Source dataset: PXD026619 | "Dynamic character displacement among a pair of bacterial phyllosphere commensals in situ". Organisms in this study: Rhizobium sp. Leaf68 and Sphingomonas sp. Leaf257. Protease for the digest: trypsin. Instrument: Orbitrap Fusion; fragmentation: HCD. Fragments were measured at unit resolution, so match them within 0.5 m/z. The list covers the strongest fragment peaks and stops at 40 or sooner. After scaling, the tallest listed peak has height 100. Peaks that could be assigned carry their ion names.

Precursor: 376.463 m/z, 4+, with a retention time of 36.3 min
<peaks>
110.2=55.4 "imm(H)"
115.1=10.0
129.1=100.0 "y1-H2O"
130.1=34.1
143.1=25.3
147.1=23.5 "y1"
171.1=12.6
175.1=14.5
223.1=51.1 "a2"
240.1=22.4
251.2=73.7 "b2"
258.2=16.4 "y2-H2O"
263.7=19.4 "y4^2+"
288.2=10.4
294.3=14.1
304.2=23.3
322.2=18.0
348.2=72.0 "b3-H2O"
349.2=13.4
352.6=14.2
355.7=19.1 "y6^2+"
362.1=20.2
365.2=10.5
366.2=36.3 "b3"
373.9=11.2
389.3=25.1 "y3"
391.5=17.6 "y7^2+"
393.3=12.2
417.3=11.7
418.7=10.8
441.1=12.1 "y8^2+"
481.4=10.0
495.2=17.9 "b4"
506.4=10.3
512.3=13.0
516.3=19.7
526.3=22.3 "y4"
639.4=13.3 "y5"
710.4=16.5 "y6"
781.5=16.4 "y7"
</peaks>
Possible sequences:
* HLDEKVAALHLEK [almost certain, 99%]
Elemental formula: C67H111N19O20 | Theoretical neutral mass: 1501.8253 Da | Share of listed intensity explained: 64% | Neutral mass: 1501.823 Da